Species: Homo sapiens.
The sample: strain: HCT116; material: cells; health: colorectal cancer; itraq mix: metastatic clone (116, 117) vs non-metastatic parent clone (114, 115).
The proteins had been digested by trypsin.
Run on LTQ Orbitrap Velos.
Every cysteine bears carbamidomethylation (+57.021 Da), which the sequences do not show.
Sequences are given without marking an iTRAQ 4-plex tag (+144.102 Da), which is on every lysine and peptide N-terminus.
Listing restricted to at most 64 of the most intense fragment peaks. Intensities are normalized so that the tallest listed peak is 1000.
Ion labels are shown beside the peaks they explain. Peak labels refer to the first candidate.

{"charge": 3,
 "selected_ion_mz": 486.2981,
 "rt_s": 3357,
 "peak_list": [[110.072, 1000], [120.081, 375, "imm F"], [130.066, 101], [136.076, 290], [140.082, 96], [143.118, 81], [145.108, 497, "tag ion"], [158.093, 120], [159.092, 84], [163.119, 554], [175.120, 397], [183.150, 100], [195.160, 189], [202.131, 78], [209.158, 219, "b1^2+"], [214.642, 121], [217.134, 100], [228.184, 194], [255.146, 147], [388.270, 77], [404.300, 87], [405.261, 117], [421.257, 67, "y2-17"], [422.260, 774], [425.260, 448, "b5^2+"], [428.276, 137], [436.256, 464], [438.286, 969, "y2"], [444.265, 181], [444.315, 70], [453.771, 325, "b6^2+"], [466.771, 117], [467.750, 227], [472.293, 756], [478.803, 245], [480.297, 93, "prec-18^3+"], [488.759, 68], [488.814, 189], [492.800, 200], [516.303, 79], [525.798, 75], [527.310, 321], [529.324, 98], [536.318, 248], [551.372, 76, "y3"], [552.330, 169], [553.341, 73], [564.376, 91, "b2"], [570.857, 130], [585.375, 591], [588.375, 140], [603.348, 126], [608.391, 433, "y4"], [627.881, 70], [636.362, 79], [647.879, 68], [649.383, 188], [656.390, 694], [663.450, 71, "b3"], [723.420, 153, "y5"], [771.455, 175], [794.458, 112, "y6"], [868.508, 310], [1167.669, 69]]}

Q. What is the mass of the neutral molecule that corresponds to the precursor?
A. From (m/z − 1.00728) × 3 we get 1455.872 Da.

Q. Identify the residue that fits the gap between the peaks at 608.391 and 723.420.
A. Difference 115.029, in line with aspartate (D) (residue mass 115.027).

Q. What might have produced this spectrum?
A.
1) KFVADGIFK (95%)
Likely also present: GNKPWISLPR [z=3] - 175.120 = y1, 472.293 = y4, 585.375 = y5, 588.375 = b3, 771.455 = y6, 868.508 = y7